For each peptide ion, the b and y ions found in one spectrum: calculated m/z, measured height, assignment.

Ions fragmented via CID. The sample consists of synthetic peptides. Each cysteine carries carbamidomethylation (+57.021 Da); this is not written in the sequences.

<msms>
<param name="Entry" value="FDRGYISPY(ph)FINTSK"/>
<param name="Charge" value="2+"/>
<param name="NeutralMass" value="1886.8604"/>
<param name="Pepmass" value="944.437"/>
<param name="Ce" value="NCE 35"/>
<peak_list>
  <peak mz="335.19" intensity="10" ion="y3"/>
  <peak mz="419.20" intensity="8" ion="b3"/>
  <peak mz="420.21" intensity="2" ion="b7++"/>
  <peak mz="449.24" intensity="17" ion="y4"/>
  <peak mz="468.73" intensity="1" ion="b8++"/>
  <peak mz="476.23" intensity="6" ion="b4"/>
  <peak mz="562.32" intensity="9" ion="y5"/>
  <peak mz="590.25" intensity="2" ion="b9++"/>
  <peak mz="625.30" intensity="1" ion="y10++"/>
  <peak mz="639.29" intensity="28" ion="b5"/>
  <peak mz="663.78" intensity="3" ion="b10++"/>
  <peak mz="706.83" intensity="3" ion="y11++"/>
  <peak mz="709.39" intensity="11" ion="y6"/>
  <peak mz="720.32" intensity="3" ion="b11++"/>
  <peak mz="735.34" intensity="4" ion="y12++"/>
  <peak mz="752.37" intensity="100" ion="b6"/>
  <peak mz="777.34" intensity="4" ion="b12++"/>
  <peak mz="813.39" intensity="85" ion="y13++"/>
  <peak mz="827.87" intensity="5" ion="b13++"/>
  <peak mz="839.40" intensity="89" ion="b7"/>
  <peak mz="870.90" intensity="3" ion="y14++"/>
  <peak mz="871.38" intensity="8" ion="b14++"/>
  <peak mz="936.46" intensity="26" ion="b8"/>
  <peak mz="952.42" intensity="3" ion="y7"/>
  <peak mz="1049.47" intensity="77" ion="y8"/>
  <peak mz="1136.50" intensity="90" ion="y9"/>
  <peak mz="1179.49" intensity="11" ion="b9"/>
  <peak mz="1249.59" intensity="19" ion="y10"/>
  <peak mz="1326.56" intensity="11" ion="b10"/>
  <peak mz="1412.65" intensity="10" ion="y11"/>
  <peak mz="1439.64" intensity="28" ion="b11"/>
  <peak mz="1469.67" intensity="8" ion="y12"/>
  <peak mz="1553.68" intensity="16" ion="b12"/>
  <peak mz="1654.73" intensity="4" ion="b13"/>
  <peak mz="1741.76" intensity="1" ion="b14"/>
</peak_list>
</msms>

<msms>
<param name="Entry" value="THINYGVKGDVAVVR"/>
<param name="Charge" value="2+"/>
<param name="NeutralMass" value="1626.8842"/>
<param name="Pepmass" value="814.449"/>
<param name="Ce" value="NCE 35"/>
<peak_list>
  <peak mz="274.19" intensity="5" ion="y2"/>
  <peak mz="352.20" intensity="19" ion="b3"/>
  <peak mz="358.21" intensity="5" ion="y7++"/>
  <peak mz="373.26" intensity="14" ion="y3"/>
  <peak mz="393.20" intensity="3" ion="b7++"/>
  <peak mz="444.29" intensity="5" ion="y4"/>
  <peak mz="466.24" intensity="16" ion="b4"/>
  <peak mz="471.79" intensity="16" ion="y9++"/>
  <peak mz="500.30" intensity="5" ion="y10++"/>
  <peak mz="543.36" intensity="57" ion="y5"/>
  <peak mz="581.83" intensity="8" ion="y11++"/>
  <peak mz="628.33" intensity="5" ion="b12++"/>
  <peak mz="629.30" intensity="30" ion="b5"/>
  <peak mz="638.85" intensity="27" ion="y12++"/>
  <peak mz="658.39" intensity="11" ion="y6"/>
  <peak mz="677.86" intensity="14" ion="b13++"/>
  <peak mz="686.33" intensity="43" ion="b6"/>
  <peak mz="695.40" intensity="100" ion="y13++"/>
  <peak mz="715.41" intensity="76" ion="y7"/>
  <peak mz="727.39" intensity="8" ion="b14++"/>
  <peak mz="763.93" intensity="24" ion="y14++"/>
  <peak mz="785.39" intensity="57" ion="b7"/>
  <peak mz="843.50" intensity="49" ion="y8"/>
  <peak mz="913.49" intensity="24" ion="b8"/>
  <peak mz="942.57" intensity="24" ion="y9"/>
  <peak mz="970.51" intensity="8" ion="b9"/>
  <peak mz="999.59" intensity="73" ion="y10"/>
  <peak mz="1085.54" intensity="35" ion="b10"/>
  <peak mz="1162.66" intensity="27" ion="y11"/>
  <peak mz="1184.61" intensity="5" ion="b11"/>
  <peak mz="1255.64" intensity="8" ion="b12"/>
  <peak mz="1276.70" intensity="49" ion="y12"/>
  <peak mz="1389.78" intensity="14" ion="y13"/>
  <peak mz="1453.78" intensity="19" ion="b14"/>
</peak_list>
</msms>

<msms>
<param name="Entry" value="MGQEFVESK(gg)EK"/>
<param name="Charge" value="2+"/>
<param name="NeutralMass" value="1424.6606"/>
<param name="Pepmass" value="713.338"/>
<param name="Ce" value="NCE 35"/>
<peak_list>
  <peak mz="276.16" intensity="7" ion="y2"/>
  <peak mz="317.13" intensity="15" ion="b3"/>
  <peak mz="417.22" intensity="4" ion="y6++"/>
  <peak mz="446.17" intensity="17" ion="b4"/>
  <peak mz="490.76" intensity="3" ion="y7++"/>
  <peak mz="518.29" intensity="20" ion="y3"/>
  <peak mz="555.28" intensity="3" ion="y8++"/>
  <peak mz="575.76" intensity="10" ion="b9++"/>
  <peak mz="593.24" intensity="21" ion="b5"/>
  <peak mz="605.33" intensity="76" ion="y4"/>
  <peak mz="619.31" intensity="15" ion="y9++"/>
  <peak mz="640.28" intensity="11" ion="b10++"/>
  <peak mz="647.82" intensity="50" ion="y10++"/>
  <peak mz="692.31" intensity="33" ion="b6"/>
  <peak mz="734.37" intensity="100" ion="y5"/>
  <peak mz="821.35" intensity="20" ion="b7"/>
  <peak mz="833.44" intensity="80" ion="y6"/>
  <peak mz="908.38" intensity="12" ion="b8"/>
  <peak mz="980.50" intensity="67" ion="y7"/>
  <peak mz="1109.55" intensity="32" ion="y8"/>
  <peak mz="1150.52" intensity="10" ion="b9"/>
  <peak mz="1237.61" intensity="2" ion="y9"/>
  <peak mz="1279.56" intensity="16" ion="b10"/>
</peak_list>
</msms>

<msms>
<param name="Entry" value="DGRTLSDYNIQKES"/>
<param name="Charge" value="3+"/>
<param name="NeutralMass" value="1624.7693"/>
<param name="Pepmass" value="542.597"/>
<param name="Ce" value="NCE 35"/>
<peak_list>
  <peak mz="235.09" intensity="2" ion="y2"/>
  <peak mz="302.67" intensity="6" ion="y5++"/>
  <peak mz="315.66" intensity="1" ion="b6++"/>
  <peak mz="359.69" intensity="7" ion="y6++"/>
  <peak mz="363.19" intensity="22" ion="y3"/>
  <peak mz="373.18" intensity="6" ion="b7++"/>
  <peak mz="430.20" intensity="1" ion="b4"/>
  <peak mz="441.22" intensity="14" ion="y7++"/>
  <peak mz="454.71" intensity="21" ion="b8++"/>
  <peak mz="491.25" intensity="63" ion="y4"/>
  <peak mz="498.74" intensity="26" ion="y8++"/>
  <peak mz="511.73" intensity="53" ion="b9++"/>
  <peak mz="568.27" intensity="60" ion="b10++"/>
  <peak mz="604.33" intensity="21" ion="y5"/>
  <peak mz="630.32" intensity="6" ion="b6"/>
  <peak mz="632.30" intensity="22" ion="b11++"/>
  <peak mz="696.35" intensity="20" ion="b12++"/>
  <peak mz="718.37" intensity="16" ion="y6"/>
  <peak mz="727.37" intensity="2" ion="y12++"/>
  <peak mz="745.35" intensity="19" ion="b7"/>
  <peak mz="760.87" intensity="100" ion="b13++"/>
  <peak mz="881.44" intensity="2" ion="y7"/>
  <peak mz="908.41" intensity="10" ion="b8"/>
  <peak mz="1022.45" intensity="19" ion="b9"/>
  <peak mz="1135.54" intensity="2" ion="b10"/>
  <peak mz="1263.60" intensity="2" ion="b11"/>
</peak_list>
</msms>

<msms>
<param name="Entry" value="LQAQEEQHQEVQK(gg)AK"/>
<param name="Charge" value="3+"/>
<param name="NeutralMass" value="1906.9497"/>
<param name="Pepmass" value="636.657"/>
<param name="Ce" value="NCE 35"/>
<peak_list>
  <peak mz="242.15" intensity="12" ion="b2"/>
  <peak mz="313.19" intensity="3" ion="b3"/>
  <peak mz="460.29" intensity="1" ion="y3"/>
  <peak mz="541.29" intensity="4" ion="y8++"/>
  <peak mz="546.76" intensity="1" ion="b9++"/>
  <peak mz="588.35" intensity="4" ion="y4"/>
  <peak mz="605.32" intensity="3" ion="y9++"/>
  <peak mz="611.28" intensity="3" ion="b10++"/>
  <peak mz="660.81" intensity="5" ion="b11++"/>
  <peak mz="669.84" intensity="4" ion="y10++"/>
  <peak mz="687.41" intensity="3" ion="y5"/>
  <peak mz="699.33" intensity="1" ion="b6"/>
  <peak mz="734.36" intensity="11" ion="y11++"/>
  <peak mz="798.39" intensity="16" ion="y12++"/>
  <peak mz="816.46" intensity="4" ion="y6"/>
  <peak mz="833.91" intensity="100" ion="y13++"/>
  <peak mz="881.43" intensity="2" ion="b14++"/>
  <peak mz="897.94" intensity="5" ion="y14++"/>
</peak_list>
</msms>

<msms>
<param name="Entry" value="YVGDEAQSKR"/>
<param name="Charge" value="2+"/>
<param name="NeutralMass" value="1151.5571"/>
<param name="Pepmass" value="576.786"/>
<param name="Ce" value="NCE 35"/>
<peak_list>
  <peak mz="175.12" intensity="3" ion="y1"/>
  <peak mz="263.14" intensity="15" ion="b2"/>
  <peak mz="303.21" intensity="2" ion="y2"/>
  <peak mz="320.16" intensity="2" ion="b3"/>
  <peak mz="359.70" intensity="10" ion="y6++"/>
  <peak mz="390.25" intensity="9" ion="y3"/>
  <peak mz="417.21" intensity="3" ion="y7++"/>
  <peak mz="435.19" intensity="11" ion="b4"/>
  <peak mz="445.72" intensity="98" ion="y8++"/>
  <peak mz="495.25" intensity="30" ion="y9++"/>
  <peak mz="518.30" intensity="11" ion="y4"/>
  <peak mz="564.23" intensity="4" ion="b5"/>
  <peak mz="589.34" intensity="19" ion="y5"/>
  <peak mz="718.38" intensity="33" ion="y6"/>
  <peak mz="763.33" intensity="3" ion="b7"/>
  <peak mz="833.41" intensity="6" ion="y7"/>
  <peak mz="850.36" intensity="2" ion="b8"/>
  <peak mz="890.43" intensity="100" ion="y8"/>
  <peak mz="978.45" intensity="4" ion="b9"/>
  <peak mz="989.50" intensity="2" ion="y9"/>
</peak_list>
</msms>

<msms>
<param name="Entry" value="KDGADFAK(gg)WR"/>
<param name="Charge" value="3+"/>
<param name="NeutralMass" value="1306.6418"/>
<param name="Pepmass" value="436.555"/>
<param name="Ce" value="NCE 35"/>
<peak_list>
  <peak mz="175.12" intensity="14" ion="y1"/>
  <peak mz="186.60" intensity="7" ion="b4++"/>
  <peak mz="244.13" intensity="6" ion="b2"/>
  <peak mz="301.15" intensity="8" ion="b3"/>
  <peak mz="302.17" intensity="40" ion="y3++"/>
  <peak mz="317.65" intensity="6" ion="b6++"/>
  <peak mz="337.69" intensity="35" ion="y4++"/>
  <peak mz="353.16" intensity="13" ion="b7++"/>
  <peak mz="361.20" intensity="100" ion="y2"/>
  <peak mz="372.19" intensity="5" ion="b4"/>
  <peak mz="411.22" intensity="89" ion="y5++"/>
  <peak mz="468.74" intensity="8" ion="y6++"/>
  <peak mz="474.23" intensity="47" ion="b8++"/>
  <peak mz="487.21" intensity="56" ion="b5"/>
  <peak mz="504.26" intensity="4" ion="y7++"/>
  <peak mz="532.77" intensity="22" ion="y8++"/>
  <peak mz="567.27" intensity="8" ion="b9++"/>
  <peak mz="590.28" intensity="28" ion="y9++"/>
  <peak mz="603.34" intensity="88" ion="y3"/>
  <peak mz="634.28" intensity="45" ion="b6"/>
  <peak mz="674.37" intensity="19" ion="y4"/>
  <peak mz="705.32" intensity="22" ion="b7"/>
  <peak mz="821.44" intensity="2" ion="y5"/>
</peak_list>
</msms>

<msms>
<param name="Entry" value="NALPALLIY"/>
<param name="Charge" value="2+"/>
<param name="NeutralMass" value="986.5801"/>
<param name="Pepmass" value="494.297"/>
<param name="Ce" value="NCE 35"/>
<peak_list>
  <peak mz="182.08" intensity="41" ion="y1"/>
  <peak mz="186.09" intensity="2" ion="b2"/>
  <peak mz="295.17" intensity="19" ion="y2"/>
  <peak mz="299.17" intensity="8" ion="b3"/>
  <peak mz="396.22" intensity="2" ion="b4"/>
  <peak mz="408.25" intensity="44" ion="y3"/>
  <peak mz="467.26" intensity="3" ion="b5"/>
  <peak mz="521.33" intensity="2" ion="y4"/>
  <peak mz="580.35" intensity="73" ion="b6"/>
  <peak mz="689.42" intensity="23" ion="y6"/>
  <peak mz="693.43" intensity="36" ion="b7"/>
  <peak mz="802.51" intensity="2" ion="y7"/>
  <peak mz="806.51" intensity="100" ion="b8"/>
</peak_list>
</msms>

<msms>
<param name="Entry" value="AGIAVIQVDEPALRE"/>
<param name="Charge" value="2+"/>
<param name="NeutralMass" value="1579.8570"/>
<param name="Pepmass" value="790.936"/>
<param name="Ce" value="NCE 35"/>
<peak_list>
  <peak mz="242.15" intensity="3" ion="b3"/>
  <peak mz="304.16" intensity="16" ion="y2"/>
  <peak mz="313.19" intensity="11" ion="b4"/>
  <peak mz="412.26" intensity="30" ion="b5"/>
  <peak mz="417.25" intensity="5" ion="y3"/>
  <peak mz="488.28" intensity="2" ion="y4"/>
  <peak mz="525.34" intensity="26" ion="b6"/>
  <peak mz="585.34" intensity="100" ion="y5"/>
  <peak mz="653.40" intensity="23" ion="b7"/>
  <peak mz="670.36" intensity="5" ion="y12++"/>
  <peak mz="714.38" intensity="39" ion="y6"/>
  <peak mz="717.41" intensity="56" ion="b14++"/>
  <peak mz="726.91" intensity="2" ion="y13++"/>
  <peak mz="752.47" intensity="46" ion="b8"/>
  <peak mz="755.42" intensity="3" ion="y14++"/>
  <peak mz="829.41" intensity="84" ion="y7"/>
  <peak mz="867.49" intensity="21" ion="b9"/>
  <peak mz="928.47" intensity="57" ion="y8"/>
  <peak mz="996.54" intensity="55" ion="b10"/>
  <peak mz="1056.53" intensity="78" ion="y9"/>
  <peak mz="1093.59" intensity="1" ion="b11"/>
  <peak mz="1164.63" intensity="5" ion="b12"/>
  <peak mz="1169.62" intensity="64" ion="y10"/>
  <peak mz="1268.68" intensity="14" ion="y11"/>
  <peak mz="1277.71" intensity="23" ion="b13"/>
  <peak mz="1339.72" intensity="3" ion="y12"/>
</peak_list>
</msms>

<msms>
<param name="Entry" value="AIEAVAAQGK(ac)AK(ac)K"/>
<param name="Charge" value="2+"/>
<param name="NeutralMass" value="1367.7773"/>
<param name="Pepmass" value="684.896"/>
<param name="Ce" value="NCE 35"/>
<peak_list>
  <peak mz="314.17" intensity="5" ion="b3"/>
  <peak mz="317.22" intensity="20" ion="y2"/>
  <peak mz="385.21" intensity="21" ion="b4"/>
  <peak mz="388.26" intensity="37" ion="y3"/>
  <peak mz="443.26" intensity="1" ion="y8++"/>
  <peak mz="484.28" intensity="42" ion="b5"/>
  <peak mz="528.31" intensity="3" ion="y10++"/>
  <peak mz="555.31" intensity="41" ion="b6"/>
  <peak mz="558.36" intensity="24" ion="y4"/>
  <peak mz="592.84" intensity="13" ion="y11++"/>
  <peak mz="611.84" intensity="14" ion="b12++"/>
  <peak mz="615.38" intensity="95" ion="y5"/>
  <peak mz="626.35" intensity="51" ion="b7"/>
  <peak mz="743.44" intensity="50" ion="y6"/>
  <peak mz="754.41" intensity="49" ion="b8"/>
  <peak mz="811.43" intensity="20" ion="b9"/>
  <peak mz="814.48" intensity="71" ion="y7"/>
  <peak mz="885.52" intensity="100" ion="y8"/>
  <peak mz="981.54" intensity="45" ion="b10"/>
  <peak mz="984.58" intensity="18" ion="y9"/>
  <peak mz="1052.57" intensity="26" ion="b11"/>
  <peak mz="1055.62" intensity="10" ion="y10"/>
  <peak mz="1184.66" intensity="2" ion="y11"/>
  <peak mz="1222.68" intensity="89" ion="b12"/>
</peak_list>
</msms>

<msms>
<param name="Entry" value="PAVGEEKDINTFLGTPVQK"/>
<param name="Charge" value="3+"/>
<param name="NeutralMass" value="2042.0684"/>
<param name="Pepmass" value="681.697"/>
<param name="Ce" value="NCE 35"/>
<peak_list>
  <peak mz="236.15" intensity="4" ion="y4++"/>
  <peak mz="268.17" intensity="4" ion="b3"/>
  <peak mz="275.17" intensity="2" ion="y2"/>
  <peak mz="315.18" intensity="1" ion="y6++"/>
  <peak mz="325.19" intensity="4" ion="b4"/>
  <peak mz="356.19" intensity="4" ion="b7++"/>
  <peak mz="371.73" intensity="3" ion="y7++"/>
  <peak mz="374.24" intensity="3" ion="y3"/>
  <peak mz="413.70" intensity="6" ion="b8++"/>
  <peak mz="445.26" intensity="3" ion="y8++"/>
  <peak mz="454.23" intensity="13" ion="b5"/>
  <peak mz="470.24" intensity="16" ion="b9++"/>
  <peak mz="471.29" intensity="25" ion="y4"/>
  <peak mz="495.78" intensity="4" ion="y9++"/>
  <peak mz="527.26" intensity="9" ion="b10++"/>
  <peak mz="552.81" intensity="2" ion="y10++"/>
  <peak mz="572.34" intensity="17" ion="y5"/>
  <peak mz="577.79" intensity="12" ion="b11++"/>
  <peak mz="583.27" intensity="17" ion="b6"/>
  <peak mz="609.35" intensity="9" ion="y11++"/>
  <peak mz="629.36" intensity="100" ion="y6"/>
  <peak mz="651.32" intensity="27" ion="b12++"/>
  <peak mz="666.86" intensity="10" ion="y12++"/>
  <peak mz="707.86" intensity="22" ion="b13++"/>
  <peak mz="711.37" intensity="4" ion="b7"/>
  <peak mz="730.91" intensity="8" ion="y13++"/>
  <peak mz="736.38" intensity="4" ion="b14++"/>
  <peak mz="742.45" intensity="60" ion="y7"/>
  <peak mz="786.90" intensity="14" ion="b15++"/>
  <peak mz="795.43" intensity="9" ion="y14++"/>
  <peak mz="826.39" intensity="7" ion="b8"/>
  <peak mz="835.43" intensity="7" ion="b16++"/>
  <peak mz="859.95" intensity="20" ion="y15++"/>
  <peak mz="884.96" intensity="8" ion="b17++"/>
  <peak mz="888.46" intensity="30" ion="y16++"/>
  <peak mz="889.51" intensity="27" ion="y8"/>
  <peak mz="938.00" intensity="35" ion="y17++"/>
  <peak mz="939.48" intensity="23" ion="b9"/>
  <peak mz="948.99" intensity="5" ion="b18++"/>
  <peak mz="973.52" intensity="8" ion="y18++"/>
  <peak mz="990.56" intensity="6" ion="y9"/>
  <peak mz="1053.52" intensity="5" ion="b10"/>
  <peak mz="1104.60" intensity="2" ion="y10"/>
  <peak mz="1154.57" intensity="3" ion="b11"/>
  <peak mz="1217.69" intensity="1" ion="y11"/>
  <peak mz="1301.64" intensity="2" ion="b12"/>
</peak_list>
</msms>

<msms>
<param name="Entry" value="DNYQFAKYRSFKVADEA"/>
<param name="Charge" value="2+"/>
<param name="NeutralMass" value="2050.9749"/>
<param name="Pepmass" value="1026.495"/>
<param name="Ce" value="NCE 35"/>
<peak_list>
  <peak mz="393.14" intensity="3" ion="b3"/>
  <peak mz="504.23" intensity="3" ion="y5"/>
  <peak mz="521.20" intensity="2" ion="b4"/>
  <peak mz="632.33" intensity="5" ion="y6"/>
  <peak mz="668.27" intensity="5" ion="b5"/>
  <peak mz="710.84" intensity="2" ion="b11++"/>
  <peak mz="739.30" intensity="3" ion="b6"/>
  <peak mz="766.40" intensity="6" ion="y13++"/>
  <peak mz="774.88" intensity="18" ion="b12++"/>
  <peak mz="779.39" intensity="2" ion="y7"/>
  <peak mz="824.42" intensity="28" ion="b13++"/>
  <peak mz="830.43" intensity="3" ion="y14++"/>
  <peak mz="859.94" intensity="40" ion="b14++"/>
  <peak mz="866.43" intensity="4" ion="y8"/>
  <peak mz="867.40" intensity="4" ion="b7"/>
  <peak mz="911.96" intensity="7" ion="y15++"/>
  <peak mz="917.45" intensity="100" ion="b15++"/>
  <peak mz="968.98" intensity="55" ion="y16++"/>
  <peak mz="981.97" intensity="57" ion="b16++"/>
  <peak mz="1030.46" intensity="2" ion="b8"/>
  <peak mz="1185.59" intensity="20" ion="y10"/>
  <peak mz="1186.56" intensity="14" ion="b9"/>
  <peak mz="1273.60" intensity="3" ion="b10"/>
  <peak mz="1313.68" intensity="17" ion="y11"/>
  <peak mz="1384.72" intensity="11" ion="y12"/>
  <peak mz="1420.66" intensity="9" ion="b11"/>
  <peak mz="1531.79" intensity="8" ion="y13"/>
  <peak mz="1548.76" intensity="9" ion="b12"/>
  <peak mz="1647.83" intensity="1" ion="b13"/>
</peak_list>
</msms>